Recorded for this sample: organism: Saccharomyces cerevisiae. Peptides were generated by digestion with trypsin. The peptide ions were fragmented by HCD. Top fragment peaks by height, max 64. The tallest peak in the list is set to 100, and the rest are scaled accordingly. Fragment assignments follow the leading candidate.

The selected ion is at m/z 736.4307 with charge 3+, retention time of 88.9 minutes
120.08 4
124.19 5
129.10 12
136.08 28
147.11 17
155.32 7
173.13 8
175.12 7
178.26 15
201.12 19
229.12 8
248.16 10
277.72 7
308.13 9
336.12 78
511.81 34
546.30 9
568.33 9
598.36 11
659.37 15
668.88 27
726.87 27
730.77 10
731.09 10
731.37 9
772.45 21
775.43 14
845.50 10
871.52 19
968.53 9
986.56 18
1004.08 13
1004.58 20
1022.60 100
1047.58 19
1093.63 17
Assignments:
- y1, 147.11
- y6, 659.37
- y7, 772.45
- y8, 871.52
- y18^2, 1004.08
- y19^2, 1047.58
- b2, 201.12
- b5, 598.36
- b10, 1093.63
- b12^2, 668.88
- y1-18, 129.10
- y9-18, 968.53
- a2, 173.13
- y18^2+i, 1004.58
Putative peptide: ISLQRPLGLDKDVLLQAAEK
P(correct): 90%
Modified residues: none
Formula: C98H171N27O30
Bond coverage: 8 of 19
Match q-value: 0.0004
Observed mass: 2206.270 Da
Order not fixed by the main ion series: L3-R5, P6-D10, K11-D12, L15-E19